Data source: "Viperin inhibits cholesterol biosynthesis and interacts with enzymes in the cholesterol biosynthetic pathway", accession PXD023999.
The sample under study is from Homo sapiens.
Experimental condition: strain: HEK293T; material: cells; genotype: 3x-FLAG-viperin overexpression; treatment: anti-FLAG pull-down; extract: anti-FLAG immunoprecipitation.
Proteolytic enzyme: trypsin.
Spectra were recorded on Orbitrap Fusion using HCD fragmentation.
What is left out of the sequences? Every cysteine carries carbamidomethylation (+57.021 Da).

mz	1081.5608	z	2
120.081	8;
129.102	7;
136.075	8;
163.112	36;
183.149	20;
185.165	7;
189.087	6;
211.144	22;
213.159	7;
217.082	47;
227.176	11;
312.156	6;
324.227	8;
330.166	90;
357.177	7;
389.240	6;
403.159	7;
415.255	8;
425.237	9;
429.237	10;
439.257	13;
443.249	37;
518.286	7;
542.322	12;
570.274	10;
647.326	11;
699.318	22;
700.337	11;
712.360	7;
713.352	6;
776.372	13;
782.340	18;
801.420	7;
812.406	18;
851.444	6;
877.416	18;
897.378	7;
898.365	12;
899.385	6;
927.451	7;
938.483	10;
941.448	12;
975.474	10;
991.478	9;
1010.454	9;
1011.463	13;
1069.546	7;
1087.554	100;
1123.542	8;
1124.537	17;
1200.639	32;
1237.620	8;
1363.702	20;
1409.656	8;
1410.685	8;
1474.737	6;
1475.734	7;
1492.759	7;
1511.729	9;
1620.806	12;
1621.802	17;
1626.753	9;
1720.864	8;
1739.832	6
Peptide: SELLVEQYLPLTEEELEK [firm]
Monoisotopic mass: 2161.1042 Da | Mass error: +1.3 ppm | Explained intensity: 65% | Bonds covered: 12 of 17 | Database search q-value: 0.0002 | Protein match: Perilipin-2 (PLIN2, Q99541) | Location: 183-200 | Neutral mass: 2161.107 Da
Fragment annotation: {"y3": 389.240, "y4": 518.286, "y5": 647.326, "y6": 776.372, "y7": 877.416, "y9": 1087.554, "y10": 1200.639, "y11": 1363.702, "y13": 1620.806, "b2": 217.082, "b3": 330.166, "b4": 443.249, "b5": 542.322, "y1-H2O": 129.102, "y9-H2O": 1069.546, "y12-NH3": 1474.737, "b3-H2O": 312.156, "b4-H2O": 425.237, "a2": 189.087, "a4": 415.255, "int. LP-CO": 183.149, "int. LV-CO": 185.165, "int. LP": 211.144, "int. LV": 213.159, "int. LL": 227.176, "int. LPL": 324.227, "int. VEQ": 357.177, "int. PLTEE": 570.274, "int. PLTEEE": 699.318, "imm(Y)": 136.075, "y12-NH3 isotope": 1475.734, "y13 isotope": 1621.802}